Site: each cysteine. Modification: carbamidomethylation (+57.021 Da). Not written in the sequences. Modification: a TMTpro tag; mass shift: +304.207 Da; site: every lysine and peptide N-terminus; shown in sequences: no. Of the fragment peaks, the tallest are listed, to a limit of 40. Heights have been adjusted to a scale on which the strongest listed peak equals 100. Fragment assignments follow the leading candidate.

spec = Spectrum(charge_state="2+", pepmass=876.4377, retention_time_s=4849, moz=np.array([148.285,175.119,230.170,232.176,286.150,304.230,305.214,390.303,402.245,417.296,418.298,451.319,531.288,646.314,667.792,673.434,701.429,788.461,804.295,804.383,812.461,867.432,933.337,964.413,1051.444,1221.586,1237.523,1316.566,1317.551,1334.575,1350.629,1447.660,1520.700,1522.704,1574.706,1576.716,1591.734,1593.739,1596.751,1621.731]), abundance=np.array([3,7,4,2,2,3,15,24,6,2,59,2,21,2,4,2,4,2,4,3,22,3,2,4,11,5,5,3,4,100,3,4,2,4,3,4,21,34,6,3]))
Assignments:
  175.119 y1+ +R
  402.245 y3+ +VQ
  531.288 y4+ +E
  646.314 y5+ +D
  804.383 y7+ +SA
  964.413 y8+ +C
  1051.444 y9+ +S
  1237.523 y10+ +W
  1334.575 y11+ +P
  667.792 y11++
  418.298 b1+ +L
  701.429 b3+ +PW
  788.461 b4+ +S
  1221.586 b8+
  1350.629 b9+ +E
  286.150 y2-NH3+
  1316.566 y11-H2O+
  1317.551 y11-NH3+
  390.303 a1+
  673.434 a3+
  867.432 parent-H2O++
  305.214 tag ion
Peptide call: LPWSCSADEVQR
P(correct): 99%
Lower-ranked matches: -
Chemical formula: C69[13C]7H119N19[15N]2O24S
Monoisotopic mass: 1750.8633 Da
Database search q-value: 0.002
Observed mass: 1750.861 Da
Peptide ends: one end was not made by the enzyme

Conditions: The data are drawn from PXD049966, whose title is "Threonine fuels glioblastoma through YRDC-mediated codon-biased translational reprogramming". The sample analysed here came from Homo sapiens. Sample conditions: strain: GSC456; material: glioblastoma stem cells; health: glioblastoma; fraction: 04. Digestion protease: trypsin. The peptide ions were fragmented by HCD; the mass spectrometer was Orbitrap Fusion Lumos.